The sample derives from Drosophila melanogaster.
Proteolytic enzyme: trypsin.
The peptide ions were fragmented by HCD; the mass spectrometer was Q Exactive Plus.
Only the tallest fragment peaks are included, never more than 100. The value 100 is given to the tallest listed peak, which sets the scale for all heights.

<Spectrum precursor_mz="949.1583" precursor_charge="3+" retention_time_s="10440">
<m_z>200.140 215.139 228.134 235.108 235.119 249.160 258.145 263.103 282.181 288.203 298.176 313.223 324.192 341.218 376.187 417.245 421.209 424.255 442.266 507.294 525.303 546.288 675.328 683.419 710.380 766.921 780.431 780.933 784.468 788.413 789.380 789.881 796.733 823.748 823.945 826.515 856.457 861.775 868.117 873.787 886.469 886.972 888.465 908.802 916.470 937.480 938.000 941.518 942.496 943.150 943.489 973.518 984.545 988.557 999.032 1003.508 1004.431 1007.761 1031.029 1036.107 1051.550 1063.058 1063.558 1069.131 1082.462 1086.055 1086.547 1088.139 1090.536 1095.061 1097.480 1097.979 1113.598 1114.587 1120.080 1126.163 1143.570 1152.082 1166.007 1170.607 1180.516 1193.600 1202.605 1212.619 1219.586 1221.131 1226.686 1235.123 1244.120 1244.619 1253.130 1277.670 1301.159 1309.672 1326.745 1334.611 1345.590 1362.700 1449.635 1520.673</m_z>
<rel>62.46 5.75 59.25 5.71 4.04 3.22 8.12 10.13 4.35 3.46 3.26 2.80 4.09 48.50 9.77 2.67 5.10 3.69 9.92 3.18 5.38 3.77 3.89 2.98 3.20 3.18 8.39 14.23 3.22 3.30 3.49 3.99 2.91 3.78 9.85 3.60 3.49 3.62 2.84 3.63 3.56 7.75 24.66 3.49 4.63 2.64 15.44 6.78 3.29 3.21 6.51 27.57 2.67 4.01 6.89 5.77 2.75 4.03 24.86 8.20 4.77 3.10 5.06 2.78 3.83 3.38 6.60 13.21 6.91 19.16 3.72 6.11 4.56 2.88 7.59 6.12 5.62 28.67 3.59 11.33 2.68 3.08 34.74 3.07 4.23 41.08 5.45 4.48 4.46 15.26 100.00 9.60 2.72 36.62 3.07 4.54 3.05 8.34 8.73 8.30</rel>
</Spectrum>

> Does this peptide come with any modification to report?
Yes. Modification entry: oxidation on M15.

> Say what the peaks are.
y(9) = 988.56 | y(12)²⁺ +QM(ox)R = 710.38 | y(13)²⁺ +L = 766.92 | y(14)²⁺ +N = 823.95 | y(15)²⁺ +E = 888.47 | y(16)²⁺ +V = 938.00 | y(17)²⁺ +A = 973.52 | y(18)²⁺ +D = 1031.03 | y(19)²⁺ +Q = 1095.06 | y(20)²⁺ +N = 1152.08 | y(21)²⁺ +T = 1202.61 | y(22)²⁺ +T = 1253.13 | y(23)²⁺ +I = 1309.67 | b(2) +NL = 228.13 | b(3) +I = 341.22 | b(4) +T = 442.27 | y(17)-CH4SO²⁺ = 941.52 | y(18)-CH4SO²⁺ = 999.03 | y(19)-CH4SO²⁺ = 1063.06 | y(19)-H2O²⁺ = 1086.06 | y(19)-NH3²⁺ = 1086.55 | y(20)-CH4SO²⁺ = 1120.08 | y(20)-NH3²⁺ = 1143.57 | y(21)-CH4SO²⁺ = 1170.61 | y(21)-H2O²⁺ = 1193.60 | y(22)-CH4SO²⁺ = 1221.13 | y(22)-H2O²⁺ = 1244.12 | y(22)-NH3²⁺ = 1244.62 | y(23)-CH4SO²⁺ = 1277.67 | y(23)-NH3²⁺ = 1301.16 | b(3)-NH3 = 324.19 | b(4)-H2O = 424.26 | b(5)-H2O = 525.30 | a(2) = 200.14 | a(3) = 313.22 | precursor-H2O³⁺ = 943.15 | precursor-NH3³⁺ = 943.49 | int IT = 215.14 | y(19)-CH4SO²⁺ iso1 = 1063.56

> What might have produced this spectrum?
NLITTNQDAVENLQM(ox)RPAANSLLFR 99%

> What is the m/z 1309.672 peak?
What appears at m/z 1309.672 is y(23)²⁺, namely the last 23 residues (ITTNQDAVENLQMRPAANSLLFR), charge 2+.

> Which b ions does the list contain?
b2, b3 and b4.